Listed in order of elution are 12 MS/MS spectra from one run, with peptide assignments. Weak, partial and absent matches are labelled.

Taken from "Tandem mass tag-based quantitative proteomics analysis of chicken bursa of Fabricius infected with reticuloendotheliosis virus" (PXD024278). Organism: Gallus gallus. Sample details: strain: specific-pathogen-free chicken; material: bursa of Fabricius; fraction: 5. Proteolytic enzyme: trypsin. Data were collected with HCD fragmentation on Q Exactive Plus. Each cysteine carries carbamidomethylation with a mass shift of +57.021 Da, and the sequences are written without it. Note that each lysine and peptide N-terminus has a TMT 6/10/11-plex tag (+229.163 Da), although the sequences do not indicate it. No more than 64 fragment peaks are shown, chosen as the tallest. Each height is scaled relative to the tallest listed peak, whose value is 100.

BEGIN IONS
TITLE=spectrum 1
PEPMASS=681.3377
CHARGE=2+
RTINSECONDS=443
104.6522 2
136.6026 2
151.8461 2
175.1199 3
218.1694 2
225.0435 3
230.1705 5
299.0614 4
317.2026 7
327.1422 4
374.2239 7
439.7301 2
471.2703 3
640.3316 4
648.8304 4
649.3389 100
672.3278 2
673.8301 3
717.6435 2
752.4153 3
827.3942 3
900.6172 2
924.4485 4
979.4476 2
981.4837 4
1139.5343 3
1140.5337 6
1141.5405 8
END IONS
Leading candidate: SGPPPSSGM(ox)SGR - highly likely, 90%
Labelled peaks: y1 175.12, b1 317.20, b2 374.22, b6 752.42, y10-CH4SO 924.45, p-CH4SO 2+ 649.34, p-H2O 2+ 672.33, tag ion 230.17

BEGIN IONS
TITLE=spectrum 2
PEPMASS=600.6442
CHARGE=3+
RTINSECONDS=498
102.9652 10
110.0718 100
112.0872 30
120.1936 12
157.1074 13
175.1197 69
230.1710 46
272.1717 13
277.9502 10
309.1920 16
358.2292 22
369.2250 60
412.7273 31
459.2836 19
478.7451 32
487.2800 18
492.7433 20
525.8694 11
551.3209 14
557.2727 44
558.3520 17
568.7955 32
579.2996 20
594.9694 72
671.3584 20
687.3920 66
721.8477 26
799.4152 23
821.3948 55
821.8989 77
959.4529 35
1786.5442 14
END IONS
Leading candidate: QTVEHCQYRPPR - almost certain, 99%
Labelled peaks: y1 175.12, y2 272.17, y3 369.23, y8 2+ 557.27, y11 2+ 721.85, b1 358.23, b4 687.39, b5 2+ 412.73, b6 2+ 492.74, y1-H2O 157.11, y5-NH3 671.36, y6-NH3 799.42, y7-NH3 959.45, p-NH3 3+ 594.97, H immonium 110.07, R-NH3 immonium 112.09, tag ion 230.17

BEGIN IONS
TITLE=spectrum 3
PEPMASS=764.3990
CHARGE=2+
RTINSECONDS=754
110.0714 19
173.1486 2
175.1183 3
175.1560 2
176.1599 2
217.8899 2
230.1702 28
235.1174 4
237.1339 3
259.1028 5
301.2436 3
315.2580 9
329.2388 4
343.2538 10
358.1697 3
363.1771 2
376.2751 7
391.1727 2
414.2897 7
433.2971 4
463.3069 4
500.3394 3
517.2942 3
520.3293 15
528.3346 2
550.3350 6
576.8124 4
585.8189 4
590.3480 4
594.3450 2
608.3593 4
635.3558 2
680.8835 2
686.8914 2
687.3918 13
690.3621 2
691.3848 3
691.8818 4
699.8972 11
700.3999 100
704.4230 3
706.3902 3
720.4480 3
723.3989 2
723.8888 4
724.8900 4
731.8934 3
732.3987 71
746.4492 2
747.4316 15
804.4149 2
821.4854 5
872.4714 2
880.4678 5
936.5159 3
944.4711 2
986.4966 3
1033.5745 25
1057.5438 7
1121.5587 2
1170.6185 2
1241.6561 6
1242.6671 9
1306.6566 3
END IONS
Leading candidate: IANM(ox)M(ox)ADSGK - highly likely, 90%
Labelled peaks: y1 376.28, y2 433.30, y3 520.33, y4 635.36, y5 706.39, b1 343.25, b2 414.29, b3 528.33, b7-CH4SO 944.47, a1 315.26, a3 500.34, p-CH4SO 2+ 732.40, tag ion 230.17

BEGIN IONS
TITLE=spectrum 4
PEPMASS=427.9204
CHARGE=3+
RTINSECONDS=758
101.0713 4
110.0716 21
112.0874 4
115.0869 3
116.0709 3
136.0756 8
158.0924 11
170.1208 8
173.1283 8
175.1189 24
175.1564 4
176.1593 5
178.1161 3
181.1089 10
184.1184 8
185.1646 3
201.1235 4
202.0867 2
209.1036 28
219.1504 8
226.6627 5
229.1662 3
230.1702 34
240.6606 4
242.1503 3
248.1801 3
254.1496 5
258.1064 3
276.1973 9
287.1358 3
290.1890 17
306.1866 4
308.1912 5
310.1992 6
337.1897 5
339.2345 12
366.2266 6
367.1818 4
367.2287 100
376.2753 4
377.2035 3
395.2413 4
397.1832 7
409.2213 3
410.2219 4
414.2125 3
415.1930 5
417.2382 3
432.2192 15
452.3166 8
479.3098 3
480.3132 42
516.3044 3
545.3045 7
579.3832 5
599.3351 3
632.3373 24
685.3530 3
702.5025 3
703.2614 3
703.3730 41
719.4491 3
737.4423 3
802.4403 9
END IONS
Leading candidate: HIVASIQER - almost certain, 99%
Labelled peaks: y1 175.12, y3 432.22, y4 545.30, y5 632.34, y6 703.37, y7 802.44, b1 367.23, b1 2+ 184.12, b2 480.31, b2 2+ 240.66, b3 579.38, y1-NH3 158.09, y2-NH3 287.14, y3-H2O 414.21, y3-NH3 415.19, a1 339.23, a2 452.32, int. SI-CO 173.13, int. SI 201.12, int. IQ 242.15, int. QE 258.11, Q immonium 101.07, H immonium 110.07, R-NH3 immonium 112.09, tag ion 230.17

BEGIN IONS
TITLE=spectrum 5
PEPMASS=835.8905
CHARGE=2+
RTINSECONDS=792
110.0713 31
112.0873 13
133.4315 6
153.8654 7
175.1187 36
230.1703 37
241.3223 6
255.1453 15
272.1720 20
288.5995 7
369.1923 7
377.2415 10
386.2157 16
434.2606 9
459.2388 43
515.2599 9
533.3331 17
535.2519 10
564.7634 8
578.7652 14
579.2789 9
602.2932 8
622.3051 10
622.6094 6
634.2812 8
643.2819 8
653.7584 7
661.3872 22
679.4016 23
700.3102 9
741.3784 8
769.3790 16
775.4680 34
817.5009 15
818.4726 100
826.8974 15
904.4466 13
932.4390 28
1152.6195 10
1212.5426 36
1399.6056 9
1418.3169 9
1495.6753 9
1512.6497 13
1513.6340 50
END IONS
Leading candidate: GGDYFYHSENPR - almost certain, 99%
Labelled peaks: y1 175.12, y2 272.17, y3 386.22, y4 515.26, y5 602.29, y9 1212.54, b3 459.24, b4 622.31, b5 769.38, b6 932.44, b7 2+ 535.25, b8 2+ 578.77, b9 2+ 643.28, b10 1399.61, b10 2+ 700.31, y2-NH3 255.15, y3-NH3 369.19, b9-H2O 2+ 634.28, a5 741.38, a6 904.45, p-H2O 2+ 826.90, H immonium 110.07, R-NH3 immonium 112.09, tag ion 230.17

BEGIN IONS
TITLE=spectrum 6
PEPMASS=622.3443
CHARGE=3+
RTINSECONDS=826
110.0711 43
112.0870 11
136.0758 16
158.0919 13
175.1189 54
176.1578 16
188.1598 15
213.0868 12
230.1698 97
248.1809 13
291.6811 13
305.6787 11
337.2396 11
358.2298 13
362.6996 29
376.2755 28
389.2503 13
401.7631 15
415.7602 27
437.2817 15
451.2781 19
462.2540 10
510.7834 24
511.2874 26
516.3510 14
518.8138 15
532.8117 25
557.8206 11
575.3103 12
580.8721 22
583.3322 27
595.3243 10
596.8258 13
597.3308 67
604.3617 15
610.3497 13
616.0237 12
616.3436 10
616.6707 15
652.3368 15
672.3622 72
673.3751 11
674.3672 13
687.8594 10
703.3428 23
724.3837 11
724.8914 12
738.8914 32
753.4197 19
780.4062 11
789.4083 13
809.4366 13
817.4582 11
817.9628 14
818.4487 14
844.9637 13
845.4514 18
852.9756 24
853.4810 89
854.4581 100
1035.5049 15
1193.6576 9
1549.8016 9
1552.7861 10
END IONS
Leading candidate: NKEAYEPGETIR - almost certain, 99%
Labelled peaks: y1 175.12, y3 389.25, y5 575.31, y6 672.36, y9 1035.50, b3 2+ 415.76, b4 2+ 451.28, b5 2+ 532.81, b6 1193.66, b6 2+ 597.33, b8 2+ 674.37, b9 2+ 738.89, b10 2+ 789.41, y1-NH3 158.09, b10-H2O 2+ 780.41, p-H2O 3+ 616.34, p-NH3 3+ 616.67, R-NH3 immonium 112.09, Y immonium 136.08, tag ion 230.17

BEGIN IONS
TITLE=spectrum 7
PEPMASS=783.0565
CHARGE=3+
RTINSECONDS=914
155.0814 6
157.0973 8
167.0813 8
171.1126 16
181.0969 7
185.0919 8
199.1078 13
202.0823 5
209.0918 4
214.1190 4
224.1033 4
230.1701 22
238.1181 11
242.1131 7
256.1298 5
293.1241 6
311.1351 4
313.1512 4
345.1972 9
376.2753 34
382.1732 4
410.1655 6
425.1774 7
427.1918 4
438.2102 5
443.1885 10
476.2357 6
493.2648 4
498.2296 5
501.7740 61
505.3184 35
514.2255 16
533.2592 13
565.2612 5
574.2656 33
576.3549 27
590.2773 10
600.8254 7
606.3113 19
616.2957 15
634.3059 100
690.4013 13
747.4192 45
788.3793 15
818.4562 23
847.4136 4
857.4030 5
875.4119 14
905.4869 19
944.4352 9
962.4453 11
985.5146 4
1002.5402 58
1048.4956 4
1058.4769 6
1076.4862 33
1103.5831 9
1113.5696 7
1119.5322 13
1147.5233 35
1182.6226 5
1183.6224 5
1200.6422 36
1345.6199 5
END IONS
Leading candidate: DMGTPGSSNAPTPSAGNAEK - almost certain, 99%
Labelled peaks: y1 376.28, y2 505.32, y3 576.35, y4 690.40, y5 747.42, y6 818.46, y7 905.49, y8 1002.54, y8 2+ 501.77, y9 1103.58, y10 1200.64, y10 2+ 600.83, b1 345.20, b2 476.24, b3 533.26, b4 634.31, b6 788.38, b7 875.41, b8 962.45, b9 1076.49, b10 1147.52, b12 1345.62, y8-NH3 985.51, y8-NH3 2+ 493.26, y10-H2O 1182.62, y10-NH3 1183.62, b4-H2O 616.30, b7-H2O 857.40, b8-H2O 944.44, b9-H2O 1058.48, a4 606.31, a7 847.41, a9 1048.50, a10 1119.53, int. PG 155.08, int. PS-CO 157.10, int. PS-H2O 167.08, int. TP-CO 171.11, int. TP-H2O 181.10, int. PS 185.09, int. TP 199.11, int. SN 202.08, int. PGS-H2O 224.10, int. GTP-H2O 238.12, int. PGS 242.11, int. GTP 256.13, int. GTPG 313.15, int. PSAGN 427.19, int. PGSSN 443.19, int. PSAGNA 498.23, int. PGSSNA 514.23, tag ion 230.17

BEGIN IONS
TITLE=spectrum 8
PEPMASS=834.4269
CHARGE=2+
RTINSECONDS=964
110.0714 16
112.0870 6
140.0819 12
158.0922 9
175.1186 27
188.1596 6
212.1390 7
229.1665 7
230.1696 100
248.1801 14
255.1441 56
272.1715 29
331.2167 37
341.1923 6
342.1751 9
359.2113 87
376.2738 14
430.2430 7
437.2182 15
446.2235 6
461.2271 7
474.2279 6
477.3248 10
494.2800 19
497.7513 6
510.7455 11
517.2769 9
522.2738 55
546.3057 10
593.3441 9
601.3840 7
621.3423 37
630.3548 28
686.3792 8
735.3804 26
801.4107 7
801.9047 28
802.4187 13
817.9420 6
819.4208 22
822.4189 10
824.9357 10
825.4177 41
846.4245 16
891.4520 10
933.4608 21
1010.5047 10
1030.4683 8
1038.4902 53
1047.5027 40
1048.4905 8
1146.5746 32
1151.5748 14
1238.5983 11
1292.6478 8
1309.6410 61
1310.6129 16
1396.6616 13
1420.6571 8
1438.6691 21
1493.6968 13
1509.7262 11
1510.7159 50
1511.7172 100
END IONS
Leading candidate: EYVNSSELSASPR - almost certain, 99%
Labelled peaks: y1 175.12, y2 272.17, y4 430.24, y6 630.35, y8 846.42, y9 933.46, y10 1047.50, y11 1146.57, b1 359.21, b2 522.27, b3 621.34, b4 735.38, b5 822.42, b7 1038.49, b8 1151.57, b9 1238.60, b10 1309.64, b11 1396.66, y1-NH3 158.09, y2-NH3 255.14, y3-H2O 341.19, y3-NH3 342.18, y10-NH3 1030.47, a1 331.22, a2 494.28, a3 593.34, p-H2O 2+ 825.42, R-NH3 immonium 112.09, tag ion 230.17

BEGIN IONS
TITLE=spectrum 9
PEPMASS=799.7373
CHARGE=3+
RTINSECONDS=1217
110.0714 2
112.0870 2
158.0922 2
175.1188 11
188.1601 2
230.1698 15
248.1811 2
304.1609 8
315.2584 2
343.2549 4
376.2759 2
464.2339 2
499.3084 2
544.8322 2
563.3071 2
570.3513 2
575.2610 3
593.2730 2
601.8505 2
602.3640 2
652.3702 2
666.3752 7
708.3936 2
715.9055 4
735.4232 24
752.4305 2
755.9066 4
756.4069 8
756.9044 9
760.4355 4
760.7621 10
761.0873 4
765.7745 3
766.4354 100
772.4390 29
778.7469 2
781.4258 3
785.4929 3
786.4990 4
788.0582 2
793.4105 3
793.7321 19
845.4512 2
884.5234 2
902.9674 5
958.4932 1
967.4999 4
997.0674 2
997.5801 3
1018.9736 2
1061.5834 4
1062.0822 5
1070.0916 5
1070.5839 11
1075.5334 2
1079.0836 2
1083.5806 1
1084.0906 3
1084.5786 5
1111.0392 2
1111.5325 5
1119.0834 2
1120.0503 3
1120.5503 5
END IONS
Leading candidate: IVCKENEVM(ox)QDEICR - highly likely, 90%
Labelled peaks: y1 175.12, b1 343.25, b3 602.36, b5 2+ 544.83, b6 2+ 601.85, b7 2+ 666.38, b8 2+ 715.91, y1-NH3 158.09, y14-H2O 2+ 1018.97, a1 315.26, p-H2O 3+ 793.73, R-NH3 immonium 112.09, tag ion 230.17

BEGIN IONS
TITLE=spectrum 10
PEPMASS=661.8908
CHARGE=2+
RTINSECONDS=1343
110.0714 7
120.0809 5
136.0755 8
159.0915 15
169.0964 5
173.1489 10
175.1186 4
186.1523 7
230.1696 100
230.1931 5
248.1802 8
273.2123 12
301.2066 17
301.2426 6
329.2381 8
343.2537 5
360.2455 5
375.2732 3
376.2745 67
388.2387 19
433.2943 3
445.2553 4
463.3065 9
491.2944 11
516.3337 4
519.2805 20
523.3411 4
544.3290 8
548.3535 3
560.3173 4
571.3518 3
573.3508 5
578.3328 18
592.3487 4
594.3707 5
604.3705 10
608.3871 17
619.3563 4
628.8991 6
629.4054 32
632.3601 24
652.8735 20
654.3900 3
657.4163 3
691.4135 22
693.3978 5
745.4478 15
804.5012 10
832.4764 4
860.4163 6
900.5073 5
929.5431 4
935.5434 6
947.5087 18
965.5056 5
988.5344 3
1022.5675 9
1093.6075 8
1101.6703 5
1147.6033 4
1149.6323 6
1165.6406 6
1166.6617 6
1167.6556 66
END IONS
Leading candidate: ASMILSDK - almost certain, 99%
Labelled peaks: y1 376.27, y2 491.29, y3 578.33, y4 691.41, y5 804.50, y6 935.54, y7 1022.57, b1 301.21, b2 388.24, b3 519.28, b4 632.36, b5 745.45, b6 832.48, b7 947.51, y3-H2O 560.32, a1 273.21, a2 360.25, a4 604.37, p-H2O 2+ 652.87, tag ion 230.17

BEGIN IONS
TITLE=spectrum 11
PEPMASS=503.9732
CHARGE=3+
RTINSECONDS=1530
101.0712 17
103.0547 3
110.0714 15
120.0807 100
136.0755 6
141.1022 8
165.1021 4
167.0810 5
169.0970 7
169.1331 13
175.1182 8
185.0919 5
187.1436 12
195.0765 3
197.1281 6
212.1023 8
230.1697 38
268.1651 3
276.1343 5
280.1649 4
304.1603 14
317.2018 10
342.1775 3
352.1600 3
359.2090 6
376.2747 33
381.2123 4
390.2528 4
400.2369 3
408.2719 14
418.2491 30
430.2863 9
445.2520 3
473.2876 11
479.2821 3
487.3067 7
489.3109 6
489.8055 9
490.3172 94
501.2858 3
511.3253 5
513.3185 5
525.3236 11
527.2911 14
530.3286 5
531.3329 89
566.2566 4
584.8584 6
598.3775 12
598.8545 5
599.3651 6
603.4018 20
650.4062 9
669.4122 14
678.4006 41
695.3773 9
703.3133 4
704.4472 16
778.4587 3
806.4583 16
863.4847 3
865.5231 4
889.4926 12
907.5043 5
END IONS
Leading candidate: STLFQTINK - almost certain, 99%
Labelled peaks: y1 376.27, y2 490.32, y3 603.40, y4 704.45, b1 317.20, b2 418.25, b3 531.33, b4 678.40, b5 806.46, b6 907.50, y2-NH3 473.29, b2-H2O 400.24, b3-H2O 513.32, b6-H2O 889.49, a2 390.25, a4 650.41, a5 778.46, int. FQ 276.13, Q immonium 101.07, F immonium 120.08, tag ion 230.17

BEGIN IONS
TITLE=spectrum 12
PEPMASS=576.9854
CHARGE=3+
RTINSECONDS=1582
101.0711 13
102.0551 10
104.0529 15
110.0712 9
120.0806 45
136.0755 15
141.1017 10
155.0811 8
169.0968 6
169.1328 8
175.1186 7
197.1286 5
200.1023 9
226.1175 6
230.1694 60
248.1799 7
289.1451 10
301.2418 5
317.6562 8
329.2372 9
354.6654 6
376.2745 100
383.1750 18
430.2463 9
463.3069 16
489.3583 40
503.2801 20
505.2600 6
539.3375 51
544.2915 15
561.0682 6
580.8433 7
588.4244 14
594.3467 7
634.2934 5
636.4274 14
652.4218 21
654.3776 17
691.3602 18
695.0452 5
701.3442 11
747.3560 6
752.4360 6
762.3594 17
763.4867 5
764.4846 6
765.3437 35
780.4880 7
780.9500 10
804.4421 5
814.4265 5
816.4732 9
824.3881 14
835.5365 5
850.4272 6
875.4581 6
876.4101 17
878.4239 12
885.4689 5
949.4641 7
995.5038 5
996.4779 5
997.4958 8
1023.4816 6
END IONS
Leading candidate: EAM(ox)MGLAQLYK - about even, 45%; alternatively EAM(ox)MGLAQIYK - about even, 45%; alternatively EAMM(ox)GLAQLYK - less likely, 10%
Labelled peaks under the best match: y1 376.27, y2 539.34, y3 652.42, b2 430.25, b5 765.34, b6 878.42, b7 949.46, b5-CH4SO 701.34, b6-CH4SO 814.43, b7-CH4SO 885.47, a6 850.43, Q immonium 101.07, E immonium 102.06, M immonium 104.05, Y immonium 136.08, tag ion 230.17